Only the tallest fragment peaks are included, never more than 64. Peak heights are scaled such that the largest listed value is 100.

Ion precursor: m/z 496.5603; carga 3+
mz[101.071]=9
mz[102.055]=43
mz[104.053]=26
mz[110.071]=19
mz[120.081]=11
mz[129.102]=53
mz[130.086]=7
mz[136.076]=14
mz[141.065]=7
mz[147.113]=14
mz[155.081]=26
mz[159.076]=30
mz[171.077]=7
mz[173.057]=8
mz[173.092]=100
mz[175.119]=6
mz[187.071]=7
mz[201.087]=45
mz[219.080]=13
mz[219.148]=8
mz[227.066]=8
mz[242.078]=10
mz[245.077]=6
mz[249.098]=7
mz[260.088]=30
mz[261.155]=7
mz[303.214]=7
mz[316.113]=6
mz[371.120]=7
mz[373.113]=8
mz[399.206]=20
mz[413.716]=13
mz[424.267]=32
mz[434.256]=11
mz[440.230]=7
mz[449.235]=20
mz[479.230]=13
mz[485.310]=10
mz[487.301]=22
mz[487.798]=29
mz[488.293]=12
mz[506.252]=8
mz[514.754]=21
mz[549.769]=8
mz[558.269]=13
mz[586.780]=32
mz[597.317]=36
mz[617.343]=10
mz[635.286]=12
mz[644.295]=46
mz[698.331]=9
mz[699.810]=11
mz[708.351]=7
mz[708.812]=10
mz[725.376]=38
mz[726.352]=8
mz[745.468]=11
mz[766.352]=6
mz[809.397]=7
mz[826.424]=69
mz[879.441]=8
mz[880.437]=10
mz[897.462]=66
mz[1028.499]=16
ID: AEDGSMATQYMRK (prob. 99%)
Modifications: none; Elemental formula: C60H98N18O22S2; Theoretical neutral mass: 1486.6544 Da; Error: +3.1 ppm; Matched intensity: 70%; Bonds covered: 12 of 12; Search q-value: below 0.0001; Source protein: Alpha-glucan phosphorylase (Amuc_0235, B2UMC9); Position in protein: 79-91; Precursor neutral mass: 1486.659 Da; Order not fixed by the main ion series: none
Assignments: 147.113 y1, 303.214 y2, 434.256 y3, 597.317 y4, 725.376 y5, 826.424 y6, 413.716 y6^2, 897.462 y7, 449.235 y7^2, 1028.499 y8, 514.754 y8^2, 558.269 y9^2, 586.780 y10^2, 644.295 y11^2, 708.812 y12^2, 201.087 b2, 316.113 b3, 129.102 y1-H2O, 130.086 y1-NH3, 708.351 y5-NH3, 809.397 y6-NH3, 880.437 y7-NH3, 440.230 y7-H2O^2, 635.286 y11-H2O^2, 699.810 y12-H2O^2, 173.092 a2, 173.057 int. DG, 219.080 int. SM, 227.066 int. ED-H2O, 242.078 int. DGS-H2O, 245.077 int. ED, 260.088 int. DGS, 101.071 immonium Q, 102.055 immonium E, 104.053 immonium M, 136.076 immonium Y

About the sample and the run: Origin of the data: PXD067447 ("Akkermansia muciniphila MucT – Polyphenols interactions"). Origin (species): Akkermansia muciniphila ATCC BAA-835. The sample: strain: MucT (ATCC BAA-835); material: cells; medium: basal medium; treatment: vehicle control; time: 12 h. Peptides were produced with trypsin as the protease. Fragmentation by HCD; spectra measured on Orbitrap Exploris 480.